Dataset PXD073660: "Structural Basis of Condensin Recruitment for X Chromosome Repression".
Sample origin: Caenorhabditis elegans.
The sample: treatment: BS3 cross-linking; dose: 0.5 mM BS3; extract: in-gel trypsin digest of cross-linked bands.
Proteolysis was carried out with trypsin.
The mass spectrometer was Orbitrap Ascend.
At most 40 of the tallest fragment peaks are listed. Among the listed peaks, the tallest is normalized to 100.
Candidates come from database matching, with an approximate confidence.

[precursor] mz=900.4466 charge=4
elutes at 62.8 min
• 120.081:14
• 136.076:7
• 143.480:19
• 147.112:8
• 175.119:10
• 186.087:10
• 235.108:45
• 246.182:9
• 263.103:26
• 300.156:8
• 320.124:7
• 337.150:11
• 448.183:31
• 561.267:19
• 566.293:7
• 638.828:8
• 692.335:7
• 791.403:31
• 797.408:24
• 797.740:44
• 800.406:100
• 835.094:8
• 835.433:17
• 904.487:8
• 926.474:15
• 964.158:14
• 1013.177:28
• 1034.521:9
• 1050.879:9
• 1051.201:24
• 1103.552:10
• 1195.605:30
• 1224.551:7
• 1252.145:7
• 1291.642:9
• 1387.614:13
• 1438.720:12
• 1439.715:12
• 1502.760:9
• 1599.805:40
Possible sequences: {"DFGQIFNC[Carbamidomethyl]LLPDAHASLVPPEGK[Carboxymethyl]TVC[Carbamidomethyl]EGLEVK": 0.30}
Measured neutral mass: 3597.757 Da
Identified fragments: 120.081 Imm-F; 147.112 y(1); 235.108 a(2); 246.182 y(2); 263.103 b(2); 300.156 internal-EGL; 320.124 b(3); 448.183 b(4); 561.267 b(5); 797.740 y(22)+++; 835.433 y(23)+++; 926.474 y(25)+++; 1034.521 y(9); 1051.201 y(28)+++